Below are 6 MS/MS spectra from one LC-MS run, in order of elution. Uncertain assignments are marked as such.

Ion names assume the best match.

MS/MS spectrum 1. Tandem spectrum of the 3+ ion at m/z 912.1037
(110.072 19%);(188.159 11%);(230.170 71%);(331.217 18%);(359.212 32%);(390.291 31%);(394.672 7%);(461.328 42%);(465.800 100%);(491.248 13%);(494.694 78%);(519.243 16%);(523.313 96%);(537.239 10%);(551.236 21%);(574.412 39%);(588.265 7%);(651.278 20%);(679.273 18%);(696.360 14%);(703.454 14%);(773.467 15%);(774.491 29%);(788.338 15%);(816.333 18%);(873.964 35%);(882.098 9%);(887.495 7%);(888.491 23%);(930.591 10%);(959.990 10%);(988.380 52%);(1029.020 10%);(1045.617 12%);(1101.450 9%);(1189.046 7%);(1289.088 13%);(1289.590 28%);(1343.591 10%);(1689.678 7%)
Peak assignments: -
Hits: not identified

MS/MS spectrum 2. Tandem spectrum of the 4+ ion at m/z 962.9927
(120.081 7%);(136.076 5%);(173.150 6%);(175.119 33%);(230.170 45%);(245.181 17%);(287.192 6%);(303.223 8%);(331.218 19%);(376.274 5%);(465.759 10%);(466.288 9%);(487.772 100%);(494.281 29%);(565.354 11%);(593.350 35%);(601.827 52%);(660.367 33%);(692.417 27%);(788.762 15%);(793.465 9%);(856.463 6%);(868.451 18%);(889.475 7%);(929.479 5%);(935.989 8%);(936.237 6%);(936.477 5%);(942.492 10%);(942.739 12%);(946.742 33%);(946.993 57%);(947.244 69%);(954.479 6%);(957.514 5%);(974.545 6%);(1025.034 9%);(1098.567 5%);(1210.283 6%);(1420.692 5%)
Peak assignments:
* 120.081 = F immonium
* 136.076 = Y immonium
* 175.119 = y1
* 230.170 = whole tag
* 303.223 = a1
* 331.218 = b1
* 466.288 = a2
* 487.772 = y9^2
* 494.281 = b2
* 565.354 = a3
* 593.350 = b3
* 601.827 = y11^2
* 660.367 = y6
* 692.417 = b4
* 788.762 = y20^3
* 793.465 = b5
* 856.463 = y8-NH3
* 868.451 = y16^2
* 946.742 = parent-CH4SO^4
* 946.993 = parent-CH4SO^4 isotope
* 947.244 = parent-CH4SO^4 2nd isotope
* 954.479 = y18^2
* 957.514 = y9-NH3
* 974.545 = y9
* 1420.692 = b12-CH4SO
Hits:
* [+229.1629]-TYVVTGNM[+15.9949]GSNDK[+229.1629]VGDFVATDLDTGRPSTTVR with an M+1 precursor, probability 70%
* [+229.1629]-TYVVTGNM[+15.9949]GSN[+0.9840]DK[+229.1629]VGDFVATDLDTGRPSTTVR, probability 10%
* [+229.1629]-TYVVTGN[+0.9840]M[+15.9949]GSNDK[+229.1629]VGDFVATDLDTGRPSTTVR, probability 10%
Deamidation and a 13C precursor both add about 1 Da.
From protein: Desmoglein-1 (DSG1, Q02413)

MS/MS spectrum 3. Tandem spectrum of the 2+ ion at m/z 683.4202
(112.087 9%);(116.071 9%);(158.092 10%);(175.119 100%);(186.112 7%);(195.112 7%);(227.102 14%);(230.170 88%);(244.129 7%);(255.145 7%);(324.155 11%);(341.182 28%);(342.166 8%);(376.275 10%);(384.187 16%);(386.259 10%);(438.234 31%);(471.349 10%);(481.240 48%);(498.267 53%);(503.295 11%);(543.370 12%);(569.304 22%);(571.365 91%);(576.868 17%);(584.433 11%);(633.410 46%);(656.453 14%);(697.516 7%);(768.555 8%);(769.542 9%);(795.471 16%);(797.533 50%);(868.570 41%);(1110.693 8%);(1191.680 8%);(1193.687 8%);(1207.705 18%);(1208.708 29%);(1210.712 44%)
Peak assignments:
* 112.087 = R-NH3 immonium
* 158.092 = y1-NH3
* 175.119 = y1
* 195.112 = int PP
* 227.102 = int PE
* 230.170 = whole tag
* 324.155 = int PPE
* 384.187 = y3-NH3
* 481.240 = y4-NH3
* 498.267 = y4
* 503.295 = y8-H2O^2
* 543.370 = a2
* 569.304 = y5
* 571.365 = b2
* 656.453 = a3
* 769.542 = a4
* 795.471 = y7
* 797.533 = b4
* 868.570 = b5
Hits:
* [+229.1629]-IK[+100.0160]IIAPPER, probability 90%
Monoisotopic mass: 1364.8230 Da

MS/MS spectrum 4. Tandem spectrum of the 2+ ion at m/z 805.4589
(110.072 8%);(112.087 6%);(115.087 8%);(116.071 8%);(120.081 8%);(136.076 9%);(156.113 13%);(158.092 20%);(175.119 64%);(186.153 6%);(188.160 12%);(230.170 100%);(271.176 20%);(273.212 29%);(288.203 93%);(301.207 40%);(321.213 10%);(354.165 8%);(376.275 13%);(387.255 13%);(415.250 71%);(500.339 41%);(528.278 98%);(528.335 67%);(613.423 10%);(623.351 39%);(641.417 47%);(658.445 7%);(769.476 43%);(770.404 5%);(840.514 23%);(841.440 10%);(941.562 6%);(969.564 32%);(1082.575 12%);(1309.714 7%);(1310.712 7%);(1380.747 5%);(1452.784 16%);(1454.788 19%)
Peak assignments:
* 112.087 = R-NH3 immonium
* 158.092 = y1-NH3
* 175.119 = y1
* 230.170 = whole tag
* 271.176 = y2-NH3
* 273.212 = a1
* 288.203 = y2
* 301.207 = b1
* 354.165 = int EIE[-18.0106]
* 387.255 = a2
* 415.250 = b2
* 500.339 = a3
* 528.278 = y4
* 528.335 = b3
* 613.423 = a4
* 623.351 = y5-H2O
* 641.417 = b4
* 769.476 = b5
* 770.404 = y6
* 840.514 = b6
* 841.440 = y7
* 941.562 = a7
* 969.564 = b7
* 1082.575 = y9
* 1309.714 = y11
* 1310.712 = y11 isotope
Hits:
* [+229.1629]-ANLLQAEIE[-18.0106]ELR, probability 45%
* [+229.1629]-ANLLQAEIEE[-18.0106]LR, probability 45%
The doubt is over which residue is modified.

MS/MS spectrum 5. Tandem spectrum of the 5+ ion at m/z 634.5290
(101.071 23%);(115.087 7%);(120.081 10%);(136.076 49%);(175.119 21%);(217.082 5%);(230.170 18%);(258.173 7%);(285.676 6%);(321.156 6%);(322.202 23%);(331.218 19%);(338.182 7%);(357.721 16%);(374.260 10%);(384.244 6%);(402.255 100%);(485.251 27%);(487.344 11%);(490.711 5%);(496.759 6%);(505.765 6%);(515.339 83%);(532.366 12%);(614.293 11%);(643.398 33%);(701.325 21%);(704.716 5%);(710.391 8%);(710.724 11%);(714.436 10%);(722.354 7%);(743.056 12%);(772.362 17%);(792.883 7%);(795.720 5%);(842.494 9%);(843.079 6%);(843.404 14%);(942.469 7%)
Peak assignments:
* 101.071 = Q immonium
* 120.081 = F immonium
* 136.076 = Y immonium
* 175.119 = y1
* 217.082 = int SE
* 230.170 = whole tag
* 321.156 = y2-NH3
* 331.218 = b1
* 338.182 = y2
* 374.260 = a2
* 384.244 = b2-H2O
* 402.255 = b2
* 485.251 = y3
* 487.344 = a3
* 515.339 = b3
* 614.293 = y4
* 643.398 = b4
* 701.325 = y5
* 714.436 = b5
* 772.362 = y6
* 842.494 = b7
* 843.404 = y7
* 942.469 = y8
Hits:
* [+229.1629]-TAIQAAGYPDK[+229.1629]VVIGMDVAASEFYR, carrying a calcium ion in place of two protons (+37.947 Da) at an undetermined site, probability 90%
From protein: Beta-enolase (Eno3, P21550)

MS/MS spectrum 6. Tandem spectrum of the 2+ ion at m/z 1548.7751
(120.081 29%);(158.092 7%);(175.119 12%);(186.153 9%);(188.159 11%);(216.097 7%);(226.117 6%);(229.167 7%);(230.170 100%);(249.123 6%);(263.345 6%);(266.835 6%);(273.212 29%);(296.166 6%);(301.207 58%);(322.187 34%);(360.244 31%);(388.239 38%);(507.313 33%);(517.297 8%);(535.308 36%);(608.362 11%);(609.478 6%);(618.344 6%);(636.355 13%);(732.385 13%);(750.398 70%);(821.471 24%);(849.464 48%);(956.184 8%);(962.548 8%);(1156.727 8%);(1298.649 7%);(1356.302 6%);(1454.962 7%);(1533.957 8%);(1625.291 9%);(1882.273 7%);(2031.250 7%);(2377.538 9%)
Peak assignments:
* 120.081 = F immonium
* 158.092 = y1-NH3
* 175.119 = y1
* 216.097 = int TN
* 230.170 = whole tag
* 249.123 = int FT
* 273.212 = a1
* 301.207 = b1
* 322.187 = y2
* 360.244 = a2
* 388.239 = b2
* 507.313 = a3
* 517.297 = b3-H2O
* 535.308 = b3
* 608.362 = a4
* 618.344 = b4-H2O
* 636.355 = b4
* 732.385 = b5-H2O
* 750.398 = b5
* 821.471 = a6
* 849.464 = b6
* 962.548 = b7
Hits:
* [+229.1629]-ASFTNVIETQFTVSGLTQNSQYEFR, probability 90%
Monoisotopic mass: 3095.5403 Da
From protein: Titin (Ttn, A2ASS6)

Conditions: The biological source of the sample is Mus musculus. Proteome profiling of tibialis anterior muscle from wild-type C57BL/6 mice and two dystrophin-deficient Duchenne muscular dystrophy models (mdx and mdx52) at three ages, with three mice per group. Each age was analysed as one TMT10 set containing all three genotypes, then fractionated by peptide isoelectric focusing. Conditions of this sample: strain: C57BL/6 background; material: tibialis anterior muscle; health: mixed: healthy and Duchenne muscular dystrophy models; multiplexed genotypes: wild type, mdx, mdx52 (3 mice each); fraction: IEF fraction 51. Digested with trypsin. For these measurements the instrument was Q Exactive and fragmentation was done by HCD.